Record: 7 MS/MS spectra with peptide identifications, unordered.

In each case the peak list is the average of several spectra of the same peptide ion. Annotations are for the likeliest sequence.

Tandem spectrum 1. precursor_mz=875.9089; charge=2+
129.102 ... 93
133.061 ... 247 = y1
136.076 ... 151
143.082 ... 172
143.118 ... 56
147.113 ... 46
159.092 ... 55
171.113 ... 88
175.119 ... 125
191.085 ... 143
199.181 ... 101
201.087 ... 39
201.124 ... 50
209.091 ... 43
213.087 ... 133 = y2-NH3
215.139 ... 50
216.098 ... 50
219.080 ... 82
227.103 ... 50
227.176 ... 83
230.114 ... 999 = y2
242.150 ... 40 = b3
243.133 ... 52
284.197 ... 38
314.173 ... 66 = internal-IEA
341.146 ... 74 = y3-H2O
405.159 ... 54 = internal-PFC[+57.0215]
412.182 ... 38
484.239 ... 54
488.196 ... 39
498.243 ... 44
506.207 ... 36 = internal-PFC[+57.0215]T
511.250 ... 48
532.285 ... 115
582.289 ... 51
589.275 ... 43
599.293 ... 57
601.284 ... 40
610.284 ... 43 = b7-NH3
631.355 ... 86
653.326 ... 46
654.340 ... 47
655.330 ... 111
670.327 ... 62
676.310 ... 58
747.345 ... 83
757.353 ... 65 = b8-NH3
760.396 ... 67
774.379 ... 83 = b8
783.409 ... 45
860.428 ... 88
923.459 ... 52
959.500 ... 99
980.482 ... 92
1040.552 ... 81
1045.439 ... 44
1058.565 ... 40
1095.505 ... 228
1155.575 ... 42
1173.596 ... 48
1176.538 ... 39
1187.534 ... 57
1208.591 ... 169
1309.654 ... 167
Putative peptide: AGIEAANFPFC[+57.0215]TIEPN
Conf.: 90%
Modifications: carbamidomethylation on C11; Elemental formula: C78H115N19O25S; Protein's organism: Escherichia coli; Residues the ladder does not order: A1-I3, E4-F8, P9-E14

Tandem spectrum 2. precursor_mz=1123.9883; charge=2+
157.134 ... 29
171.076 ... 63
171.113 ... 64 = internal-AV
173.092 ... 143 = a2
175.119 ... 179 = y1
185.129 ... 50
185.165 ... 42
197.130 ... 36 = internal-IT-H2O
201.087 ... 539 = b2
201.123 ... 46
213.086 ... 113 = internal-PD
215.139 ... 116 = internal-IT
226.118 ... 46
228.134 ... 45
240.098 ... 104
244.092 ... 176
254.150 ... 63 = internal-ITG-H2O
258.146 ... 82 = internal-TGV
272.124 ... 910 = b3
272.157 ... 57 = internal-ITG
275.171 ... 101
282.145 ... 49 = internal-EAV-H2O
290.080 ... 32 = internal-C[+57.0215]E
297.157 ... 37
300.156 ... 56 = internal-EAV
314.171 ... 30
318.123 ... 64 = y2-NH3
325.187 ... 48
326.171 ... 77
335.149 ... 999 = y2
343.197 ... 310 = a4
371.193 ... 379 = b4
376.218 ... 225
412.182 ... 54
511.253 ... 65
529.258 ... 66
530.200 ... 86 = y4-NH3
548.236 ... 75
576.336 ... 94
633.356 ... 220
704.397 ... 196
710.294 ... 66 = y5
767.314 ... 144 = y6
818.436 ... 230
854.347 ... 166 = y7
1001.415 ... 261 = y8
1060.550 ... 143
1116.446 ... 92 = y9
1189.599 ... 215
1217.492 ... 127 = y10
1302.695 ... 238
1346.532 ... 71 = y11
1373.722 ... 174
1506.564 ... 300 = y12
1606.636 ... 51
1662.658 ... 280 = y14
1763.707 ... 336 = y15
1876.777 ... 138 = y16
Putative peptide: AEAVITGVC[+57.0215]ETDFSGYPDC[+57.0215]R
Conf.: 99%
Modifications: carbamidomethylation on C9 and carbamidomethylation on C19; Elemental formula: C94H143N25O35S2; Protein's organism: Escherichia coli; Residues the ladder does not order: A1-E2, G7-V8, Y16-D18

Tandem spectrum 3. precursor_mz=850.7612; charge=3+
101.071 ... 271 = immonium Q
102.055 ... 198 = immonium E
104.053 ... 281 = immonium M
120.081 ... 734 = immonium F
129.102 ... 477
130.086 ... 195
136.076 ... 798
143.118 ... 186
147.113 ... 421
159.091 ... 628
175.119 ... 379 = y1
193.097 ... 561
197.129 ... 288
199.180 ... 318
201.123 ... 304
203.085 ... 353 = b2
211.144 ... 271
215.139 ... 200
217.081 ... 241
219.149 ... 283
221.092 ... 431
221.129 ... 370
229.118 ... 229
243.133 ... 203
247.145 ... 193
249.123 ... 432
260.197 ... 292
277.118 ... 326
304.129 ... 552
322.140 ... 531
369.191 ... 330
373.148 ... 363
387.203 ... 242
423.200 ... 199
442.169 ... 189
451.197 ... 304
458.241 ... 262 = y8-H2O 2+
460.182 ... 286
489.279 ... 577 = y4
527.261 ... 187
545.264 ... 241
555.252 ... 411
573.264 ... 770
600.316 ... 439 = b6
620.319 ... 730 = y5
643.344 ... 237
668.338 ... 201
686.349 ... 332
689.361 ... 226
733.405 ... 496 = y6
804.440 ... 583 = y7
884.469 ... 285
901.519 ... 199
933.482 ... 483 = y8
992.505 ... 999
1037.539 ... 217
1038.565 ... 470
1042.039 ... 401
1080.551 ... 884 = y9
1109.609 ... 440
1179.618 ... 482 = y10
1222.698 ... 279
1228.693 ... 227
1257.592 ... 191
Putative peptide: AMVQGITQN[+0.9840]N[+0.9840]AQIVFEALMSNLR
Conf.: 90%
Modifications: deamidation on N9 and deamidation on N10; Elemental formula: C109H180N30O36S2; Protein's organism: Escherichia coli; Residues the ladder does not order: A1-M2, V3-I6, T7-I13, S20-L22

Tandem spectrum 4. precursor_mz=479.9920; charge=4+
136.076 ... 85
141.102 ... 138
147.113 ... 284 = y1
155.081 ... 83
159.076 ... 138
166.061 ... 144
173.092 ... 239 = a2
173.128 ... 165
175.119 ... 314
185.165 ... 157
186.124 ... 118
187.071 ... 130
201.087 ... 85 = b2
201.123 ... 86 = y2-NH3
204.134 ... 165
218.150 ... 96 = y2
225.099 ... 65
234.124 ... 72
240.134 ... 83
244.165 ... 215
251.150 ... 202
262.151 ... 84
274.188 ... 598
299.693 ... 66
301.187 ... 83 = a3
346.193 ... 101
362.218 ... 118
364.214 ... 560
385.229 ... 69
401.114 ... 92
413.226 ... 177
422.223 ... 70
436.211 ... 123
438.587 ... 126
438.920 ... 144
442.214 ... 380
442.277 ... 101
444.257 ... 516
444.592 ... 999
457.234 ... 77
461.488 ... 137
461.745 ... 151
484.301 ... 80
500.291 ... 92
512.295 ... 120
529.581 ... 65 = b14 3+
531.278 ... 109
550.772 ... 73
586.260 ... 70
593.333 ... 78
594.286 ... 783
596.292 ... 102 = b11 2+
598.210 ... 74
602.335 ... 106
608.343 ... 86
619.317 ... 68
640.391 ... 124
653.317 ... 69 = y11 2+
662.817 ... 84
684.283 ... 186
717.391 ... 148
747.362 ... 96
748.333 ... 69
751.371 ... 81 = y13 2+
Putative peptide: AEKSPVNHNVDHEEIAK
Conf.: 90%
Modifications: none; Elemental formula: C81H129N25O29; Protein's organism: Escherichia coli; Residues the ladder does not order: A1-E2, K3-S4, P5-V6, N7-D11, H12-E14

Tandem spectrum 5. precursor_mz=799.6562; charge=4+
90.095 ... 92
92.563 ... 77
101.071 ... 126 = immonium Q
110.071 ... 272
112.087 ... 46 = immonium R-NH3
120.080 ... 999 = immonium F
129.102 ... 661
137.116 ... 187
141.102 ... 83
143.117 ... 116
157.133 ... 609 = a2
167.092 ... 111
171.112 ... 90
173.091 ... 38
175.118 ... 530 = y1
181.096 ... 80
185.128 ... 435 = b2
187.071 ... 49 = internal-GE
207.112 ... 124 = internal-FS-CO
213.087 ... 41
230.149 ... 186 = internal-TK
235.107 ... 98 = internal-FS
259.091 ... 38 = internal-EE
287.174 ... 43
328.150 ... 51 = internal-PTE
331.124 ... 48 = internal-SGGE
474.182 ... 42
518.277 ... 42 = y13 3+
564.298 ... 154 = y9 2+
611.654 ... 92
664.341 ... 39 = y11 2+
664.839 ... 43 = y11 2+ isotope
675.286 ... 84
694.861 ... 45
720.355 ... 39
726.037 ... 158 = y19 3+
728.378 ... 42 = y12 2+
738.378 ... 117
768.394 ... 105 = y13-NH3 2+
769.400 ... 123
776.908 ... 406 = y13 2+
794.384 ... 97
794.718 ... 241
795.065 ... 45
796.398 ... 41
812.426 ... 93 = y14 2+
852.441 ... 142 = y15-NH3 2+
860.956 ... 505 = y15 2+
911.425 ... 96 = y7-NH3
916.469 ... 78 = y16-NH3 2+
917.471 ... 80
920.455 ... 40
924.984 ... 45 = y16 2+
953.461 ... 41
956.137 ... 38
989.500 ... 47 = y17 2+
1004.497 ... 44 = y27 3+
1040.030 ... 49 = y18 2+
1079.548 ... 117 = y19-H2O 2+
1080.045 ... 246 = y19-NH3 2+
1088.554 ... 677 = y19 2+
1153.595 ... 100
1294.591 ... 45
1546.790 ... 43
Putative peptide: ALFSGGEETKPTEQPAPKAEAKPERQQDR
Conf.: 90%
Modifications: none; Elemental formula: C136H219N41O48; Protein's organism: Escherichia coli; Residues the ladder does not order: A1-L2, F3-K10, A19-E20, A21-D28

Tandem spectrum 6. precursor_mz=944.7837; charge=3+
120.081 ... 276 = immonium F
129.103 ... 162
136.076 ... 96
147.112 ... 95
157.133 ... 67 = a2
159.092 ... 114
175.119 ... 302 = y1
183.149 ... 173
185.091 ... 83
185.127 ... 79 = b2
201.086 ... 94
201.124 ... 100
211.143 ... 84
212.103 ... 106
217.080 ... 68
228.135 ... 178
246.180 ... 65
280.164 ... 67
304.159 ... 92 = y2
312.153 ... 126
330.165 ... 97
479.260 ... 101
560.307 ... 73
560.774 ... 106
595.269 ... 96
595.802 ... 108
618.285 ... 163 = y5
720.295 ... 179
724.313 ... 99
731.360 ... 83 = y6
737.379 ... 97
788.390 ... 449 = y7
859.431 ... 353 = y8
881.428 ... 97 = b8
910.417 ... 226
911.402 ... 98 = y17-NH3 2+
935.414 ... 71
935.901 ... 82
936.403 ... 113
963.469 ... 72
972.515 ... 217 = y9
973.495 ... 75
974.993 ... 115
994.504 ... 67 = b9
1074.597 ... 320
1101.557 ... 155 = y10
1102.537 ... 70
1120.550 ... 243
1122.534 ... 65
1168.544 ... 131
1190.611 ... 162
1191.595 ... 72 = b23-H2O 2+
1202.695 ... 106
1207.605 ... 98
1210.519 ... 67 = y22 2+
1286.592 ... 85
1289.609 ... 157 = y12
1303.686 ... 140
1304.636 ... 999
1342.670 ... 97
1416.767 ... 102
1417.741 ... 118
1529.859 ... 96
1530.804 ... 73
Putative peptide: ALMPHMTVLDN[+0.9840]TAFGMELAGINAEER
Conf.: 99%
Modifications: deamidation on N11; Elemental formula: C121H194N32O40S3; Protein's organism: Escherichia coli; Residues the ladder does not order: A1-L2, M3-P4, H5-V8, D10-F14, G15-M16, N22-E24

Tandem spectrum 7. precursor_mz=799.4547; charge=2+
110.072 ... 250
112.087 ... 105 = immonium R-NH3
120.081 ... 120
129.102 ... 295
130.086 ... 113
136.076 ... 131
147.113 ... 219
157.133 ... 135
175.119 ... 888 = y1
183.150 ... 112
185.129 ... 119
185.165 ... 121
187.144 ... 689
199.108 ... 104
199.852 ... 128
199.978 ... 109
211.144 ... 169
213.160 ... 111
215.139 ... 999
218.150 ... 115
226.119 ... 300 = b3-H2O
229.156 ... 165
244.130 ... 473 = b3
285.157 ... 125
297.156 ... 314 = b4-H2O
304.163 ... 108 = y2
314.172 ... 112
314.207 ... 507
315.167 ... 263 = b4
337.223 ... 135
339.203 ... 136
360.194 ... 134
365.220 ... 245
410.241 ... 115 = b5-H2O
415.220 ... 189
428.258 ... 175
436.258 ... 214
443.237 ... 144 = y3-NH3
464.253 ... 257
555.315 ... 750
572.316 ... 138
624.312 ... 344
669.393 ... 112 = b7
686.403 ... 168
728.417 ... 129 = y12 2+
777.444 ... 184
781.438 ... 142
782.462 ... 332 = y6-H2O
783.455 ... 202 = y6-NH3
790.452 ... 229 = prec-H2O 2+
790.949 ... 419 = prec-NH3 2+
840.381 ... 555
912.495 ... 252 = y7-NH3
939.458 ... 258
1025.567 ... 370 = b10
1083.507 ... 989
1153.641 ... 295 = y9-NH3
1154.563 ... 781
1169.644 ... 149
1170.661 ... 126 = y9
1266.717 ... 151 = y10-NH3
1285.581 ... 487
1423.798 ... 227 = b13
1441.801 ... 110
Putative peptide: AATALQLEQVLRER
Conf.: 99%
Modifications: none; Elemental formula: C68H120N22O22; Protein's organism: Escherichia coli; Residues the ladder does not order: Q6-L7, E8-V10, L11-R12

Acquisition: The sample was taken from Escherichia coli. Fragmentation | HCD.